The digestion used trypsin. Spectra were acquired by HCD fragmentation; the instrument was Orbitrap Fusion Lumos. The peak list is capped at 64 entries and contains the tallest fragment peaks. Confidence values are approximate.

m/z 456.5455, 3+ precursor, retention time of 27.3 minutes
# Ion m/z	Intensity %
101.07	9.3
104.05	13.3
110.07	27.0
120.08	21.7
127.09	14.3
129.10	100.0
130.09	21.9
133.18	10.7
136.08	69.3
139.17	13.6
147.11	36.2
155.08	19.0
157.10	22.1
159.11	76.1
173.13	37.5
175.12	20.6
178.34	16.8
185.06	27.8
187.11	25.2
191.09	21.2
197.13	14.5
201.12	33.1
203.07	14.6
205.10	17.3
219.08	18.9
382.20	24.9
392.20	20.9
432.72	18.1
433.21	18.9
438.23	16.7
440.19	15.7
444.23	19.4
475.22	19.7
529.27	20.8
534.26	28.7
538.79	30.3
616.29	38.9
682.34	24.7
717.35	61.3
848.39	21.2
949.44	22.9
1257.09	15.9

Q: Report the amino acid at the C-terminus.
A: Lysine, written K.

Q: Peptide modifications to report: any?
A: Yes: oxidation on M1.

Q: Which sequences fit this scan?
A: M[+15.9949]ASITMTSHNMK
Estimated probability: 0.99

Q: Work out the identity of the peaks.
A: 129.10 is y1-H2O; 717.35 is y6; 616.29 is y5; 147.11 is y1; 110.07 is imm(H); 949.44 is y8; 130.09 is y1-NH3; 848.39 is y7; 191.09 is a2; 392.20 is y3; 529.27 is y4; 475.22 is y8 2+; 219.08 is b2; 433.21 is int(SITM); 440.19 is int(TSHN); 104.05 is imm(M)

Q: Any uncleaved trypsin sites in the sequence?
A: There are none.

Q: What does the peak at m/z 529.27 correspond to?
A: The ion y4 gives the peak at m/z 529.27; it corresponds to the last 4 residues (HNMK), charge 1+.

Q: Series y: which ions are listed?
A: y1, y3, y4, y5, y6, y7 and y8.

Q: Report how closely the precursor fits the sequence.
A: Error in ppm: +7.6 (calculated m/z 456.5421).